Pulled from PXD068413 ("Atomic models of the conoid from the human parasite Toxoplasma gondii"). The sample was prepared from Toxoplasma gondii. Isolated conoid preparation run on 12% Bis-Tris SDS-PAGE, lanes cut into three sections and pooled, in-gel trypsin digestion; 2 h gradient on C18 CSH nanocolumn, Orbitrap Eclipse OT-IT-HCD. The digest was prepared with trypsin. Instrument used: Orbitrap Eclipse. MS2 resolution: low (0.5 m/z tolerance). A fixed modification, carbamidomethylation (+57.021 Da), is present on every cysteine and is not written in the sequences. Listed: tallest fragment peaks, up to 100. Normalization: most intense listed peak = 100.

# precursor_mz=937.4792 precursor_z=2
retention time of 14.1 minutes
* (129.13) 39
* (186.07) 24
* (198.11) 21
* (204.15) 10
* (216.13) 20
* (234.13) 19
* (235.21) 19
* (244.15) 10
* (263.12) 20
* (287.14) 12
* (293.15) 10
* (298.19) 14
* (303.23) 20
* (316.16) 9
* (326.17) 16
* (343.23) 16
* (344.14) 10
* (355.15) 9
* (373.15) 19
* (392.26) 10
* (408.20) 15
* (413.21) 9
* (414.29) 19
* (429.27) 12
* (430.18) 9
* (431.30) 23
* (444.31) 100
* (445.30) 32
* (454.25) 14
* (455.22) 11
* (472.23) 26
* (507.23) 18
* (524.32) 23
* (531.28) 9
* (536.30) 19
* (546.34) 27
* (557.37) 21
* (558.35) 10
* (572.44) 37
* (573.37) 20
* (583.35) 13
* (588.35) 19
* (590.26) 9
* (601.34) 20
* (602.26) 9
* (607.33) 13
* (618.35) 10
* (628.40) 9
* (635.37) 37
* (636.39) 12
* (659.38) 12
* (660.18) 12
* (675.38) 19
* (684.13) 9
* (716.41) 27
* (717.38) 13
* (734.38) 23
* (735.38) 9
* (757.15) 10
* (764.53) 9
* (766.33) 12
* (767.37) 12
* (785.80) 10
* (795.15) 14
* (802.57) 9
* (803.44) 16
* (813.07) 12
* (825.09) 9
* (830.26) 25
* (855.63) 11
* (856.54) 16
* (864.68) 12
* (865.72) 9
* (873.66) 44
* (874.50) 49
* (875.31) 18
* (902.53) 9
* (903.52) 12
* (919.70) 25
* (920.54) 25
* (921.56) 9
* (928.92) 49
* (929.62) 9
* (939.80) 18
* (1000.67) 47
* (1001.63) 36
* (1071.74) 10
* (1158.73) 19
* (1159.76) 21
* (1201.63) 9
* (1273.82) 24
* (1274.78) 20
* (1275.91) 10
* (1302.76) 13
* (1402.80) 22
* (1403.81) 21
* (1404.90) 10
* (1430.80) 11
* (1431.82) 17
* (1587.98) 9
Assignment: GSAAGKEDSAPTTEKPLSK
Probability: 0.99
Alternatives: none close
Molecular formula: C78H132N22O31; Theoretical neutral mass: 1872.9429 Da; Explained intensity: 47%; From protein: EF-hand domain-containing protein (TGME49_230350, A0A125YWX8); Protein positions: 495-513; Precursor neutral mass: 1872.944 Da
Labelled peaks:
129.13 → y1-H2O
198.11 → b3-H2O
216.13 → b3
234.13 → y2
287.14 → b4
316.16 → a5
326.17 → b5-H2O
444.31 → y4
445.30 → y4 13C
454.25 → b6-H2O
472.23 → b6
572.44 → y5
583.35 → b7-H2O
601.34 → b7
602.26 → b7 13C
716.41 → b8
717.38 → b8 13C
802.57 → y7
803.44 → b9
830.26 → y16 2+
856.54 → b10-H2O or y17-H2O 2+
874.50 → b10
875.31 → b10 13C
903.52 → y8
928.92 → parent-H2O 2+
1000.67 → y9
1001.63 → y9 13C
1071.74 → y10
1158.73 → y11
1273.82 → y12
1274.78 → y12 13C
1302.76 → b14
1402.80 → y13
1403.81 → y13 13C
1430.80 → b15
1587.98 → y15